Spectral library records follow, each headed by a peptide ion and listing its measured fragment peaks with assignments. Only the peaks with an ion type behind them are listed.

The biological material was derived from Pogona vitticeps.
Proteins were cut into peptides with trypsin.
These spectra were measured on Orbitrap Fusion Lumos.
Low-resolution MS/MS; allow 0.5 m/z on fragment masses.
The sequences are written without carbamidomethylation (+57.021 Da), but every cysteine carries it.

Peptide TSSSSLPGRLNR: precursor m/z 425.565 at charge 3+
mz 161.12 intensity 6 "a2",
mz 171.09 intensity 3 "b2-H2O",
mz 175.14 intensity 4 "y1",
mz 189.12 intensity 4 "b2",
mz 402.16 intensity 2 "y3",
mz 500.45 intensity 17 "y9^2",
mz 535.11 intensity 11 "y10-H2O^2 or y10-NH3^2",
mz 544.01 intensity 100 "y10^2"
Confidence: confident, 98%

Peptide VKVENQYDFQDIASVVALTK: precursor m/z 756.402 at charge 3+
mz 432.39 intensity 17 "y4",
mz 489.10 intensity 13 "b8^2",
mz 531.50 intensity 18 "y5",
mz 570.41 intensity 8 "b5",
mz 572.38 intensity 34 "y11^2",
mz 630.62 intensity 14 "y6",
mz 675.11 intensity 9 "b11-H2O^2",
mz 681.49 intensity 9 "b6-NH3",
mz 683.80 intensity 20 "b11^2",
mz 698.48 intensity 18 "b6",
mz 717.58 intensity 61 "y7",
mz 788.60 intensity 100 "y8",
mz 844.55 intensity 10 "b7-NH3",
mz 861.52 intensity 21 "b7",
mz 901.69 intensity 27 "y9",
mz 959.53 intensity 11 "b8-NH3",
mz 976.53 intensity 63 "b8",
mz 1016.67 intensity 57 "y10",
mz 1106.58 intensity 10 "b9-NH3",
mz 1123.60 intensity 31 "b9",
mz 1144.71 intensity 14 "y11",
mz 1251.62 intensity 13 "b10",
mz 1349.66 intensity 11 "b11-NH3",
mz 1366.65 intensity 63 "b11"
Confidence: confident, 99%